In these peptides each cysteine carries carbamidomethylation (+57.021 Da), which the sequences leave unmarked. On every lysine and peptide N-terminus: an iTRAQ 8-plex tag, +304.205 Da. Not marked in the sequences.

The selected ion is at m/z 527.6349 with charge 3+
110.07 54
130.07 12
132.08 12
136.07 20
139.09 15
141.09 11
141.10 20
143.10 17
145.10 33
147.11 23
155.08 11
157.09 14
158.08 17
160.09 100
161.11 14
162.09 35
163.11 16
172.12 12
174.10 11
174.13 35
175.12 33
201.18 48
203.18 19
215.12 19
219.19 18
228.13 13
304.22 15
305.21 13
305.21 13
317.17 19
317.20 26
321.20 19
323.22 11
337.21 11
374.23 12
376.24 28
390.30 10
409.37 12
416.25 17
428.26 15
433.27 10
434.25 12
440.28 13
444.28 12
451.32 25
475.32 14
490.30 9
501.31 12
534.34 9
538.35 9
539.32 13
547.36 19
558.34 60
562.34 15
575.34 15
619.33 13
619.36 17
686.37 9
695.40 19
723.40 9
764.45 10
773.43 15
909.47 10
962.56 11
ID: AWGPGLHGGIVGR (0.99)
Modified residues: only the fixed ones; Theoretical neutral mass: 1579.8890 Da; Precursor mass error: -3.9 ppm; Intensity explained: 23%; Protein: Filamin-B (Flnb, Q80X90); Organism: Mus musculus; Neutral mass: 1579.883 Da; Residues the ladder does not order: A1-W2, P4-G5, G9-G12
Annotation:
y6: 558.34
Imm-H: 110.07
y1: 175.12
y2-NH3: 215.12
y7: 695.40
b3: 619.36
b5: 773.43
b2: 562.34
internal GGI: 228.13
y5: 501.31
y10: 962.56
a2: 534.34

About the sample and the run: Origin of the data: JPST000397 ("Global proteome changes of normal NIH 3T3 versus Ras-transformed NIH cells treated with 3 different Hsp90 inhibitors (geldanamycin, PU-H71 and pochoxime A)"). Sample species: Mus musculus. Conditions of this sample: material: cultured fibroblast cells; time: 24 h treatment; medium: DMEM with 10% fetal bovine serum; mixed in run: normal NIH-3T3 and Ras-transformed NIH-3T3 cells treated with vehicle (DMSO), geldanamycin, PU-H71 or pochoxime A. Digest: trypsin. Mass spectrometer used: TripleTOF 5600.